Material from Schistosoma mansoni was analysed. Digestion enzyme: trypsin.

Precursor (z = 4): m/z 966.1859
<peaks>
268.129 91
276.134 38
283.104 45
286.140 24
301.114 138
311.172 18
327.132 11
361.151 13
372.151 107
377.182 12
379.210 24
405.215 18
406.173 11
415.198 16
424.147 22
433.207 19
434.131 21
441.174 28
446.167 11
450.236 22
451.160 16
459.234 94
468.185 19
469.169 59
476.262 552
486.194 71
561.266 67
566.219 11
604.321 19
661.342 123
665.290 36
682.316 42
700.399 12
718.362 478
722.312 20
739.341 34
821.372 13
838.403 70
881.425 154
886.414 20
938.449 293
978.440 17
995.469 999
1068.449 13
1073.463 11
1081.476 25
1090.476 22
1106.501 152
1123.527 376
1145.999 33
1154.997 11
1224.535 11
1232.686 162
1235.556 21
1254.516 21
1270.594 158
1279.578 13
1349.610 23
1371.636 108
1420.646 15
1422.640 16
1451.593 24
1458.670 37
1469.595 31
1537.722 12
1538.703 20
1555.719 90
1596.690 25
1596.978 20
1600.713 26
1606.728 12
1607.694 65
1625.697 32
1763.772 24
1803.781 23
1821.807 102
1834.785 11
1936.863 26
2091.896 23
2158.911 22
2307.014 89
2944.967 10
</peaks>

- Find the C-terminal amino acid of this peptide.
  Arginine, i.e. R.

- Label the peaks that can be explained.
  internal PST-H2O at 268.129, internal FQ at 276.134, b3-H2O at 283.104, internal PST at 286.140, b3 at 301.114, internal NPV at 311.172, b4 at 372.151, internal TFQ at 377.182, y3 at 379.210, internal QGGY at 406.173, internal PSTF at 433.207, y4-NH3 at 459.234, b5-H2O at 468.185, b5-NH3 at 469.169, y4 at 476.262, b5 at 486.194, internal PSTFQ at 561.266, b6-NH3 at 566.219, y5 at 604.321, y6 at 661.342, b7-NH3 at 665.290, b7 at 682.316, y7 at 718.362, b8-NH3 at 722.312, b8 at 739.341, b9-NH3 at 821.372, b9 at 838.403, y8 at 881.425, y9 at 938.449, y10-NH3 at 978.440, y10 at 995.469, y11-NH3 at 1106.501, y11 at 1123.527, y12 at 1270.594, y13 at 1371.636, y14 at 1458.670, y15-H2O at 1537.722, y15-NH3 at 1538.703, y15 at 1555.719, b16 at 1600.713, b17 at 1763.772, b21 at 2091.896, b23 at 2307.014

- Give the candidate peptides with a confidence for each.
  DGQANPVGVGSDHHTQYAAGESQPSTFQGGYGGQPGFR
Reliability: almost certain, 99%

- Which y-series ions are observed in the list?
  y3, y4, y5, y6, y7, y8, y9, y10, y11, y12, y13, y14 and y15.

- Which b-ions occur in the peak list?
  b3, b4, b5, b7, b8, b9, b16, b17, b21 and b23.

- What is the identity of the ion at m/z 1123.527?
  That's y11 at m/z 1123.527, in other words the last 11 residues (QGGYGGQPGFR), charge 1+.